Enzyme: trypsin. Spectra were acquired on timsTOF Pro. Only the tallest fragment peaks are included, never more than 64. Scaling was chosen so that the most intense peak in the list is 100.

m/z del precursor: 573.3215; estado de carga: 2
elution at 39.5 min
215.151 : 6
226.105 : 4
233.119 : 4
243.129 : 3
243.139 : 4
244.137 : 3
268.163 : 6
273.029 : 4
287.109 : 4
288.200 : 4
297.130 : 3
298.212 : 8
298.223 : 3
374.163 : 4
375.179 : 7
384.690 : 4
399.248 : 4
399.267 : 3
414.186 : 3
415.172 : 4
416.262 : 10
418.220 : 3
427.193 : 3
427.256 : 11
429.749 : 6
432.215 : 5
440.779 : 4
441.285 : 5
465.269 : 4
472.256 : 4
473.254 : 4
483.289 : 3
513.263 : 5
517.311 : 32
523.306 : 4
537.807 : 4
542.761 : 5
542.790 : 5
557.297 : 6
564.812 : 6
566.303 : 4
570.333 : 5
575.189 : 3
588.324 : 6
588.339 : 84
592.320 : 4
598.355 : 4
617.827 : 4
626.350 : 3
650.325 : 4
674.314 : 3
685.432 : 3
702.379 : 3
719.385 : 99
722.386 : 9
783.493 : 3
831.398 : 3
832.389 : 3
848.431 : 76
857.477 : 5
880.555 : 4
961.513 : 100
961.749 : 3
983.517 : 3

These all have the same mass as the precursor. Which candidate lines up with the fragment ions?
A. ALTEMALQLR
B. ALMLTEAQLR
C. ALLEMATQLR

Candidate C: ALLEMATQLR.

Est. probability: 99%
Fragment annotation:
* 288.20 = y(2)
* 298.21 = b(3)
* 416.26 = y(3)
* 427.26 = b(4)
* 472.26 = y(8)-18^2
* 517.31 = y(4)
* 537.81 = y(9)^2
* 564.81 = parent-17^2
* 570.33 = y(5)-18
* 588.34 = y(5)
* 719.39 = y(6)
* 831.40 = y(7)-17
* 848.43 = y(7)
* 961.51 = y(8)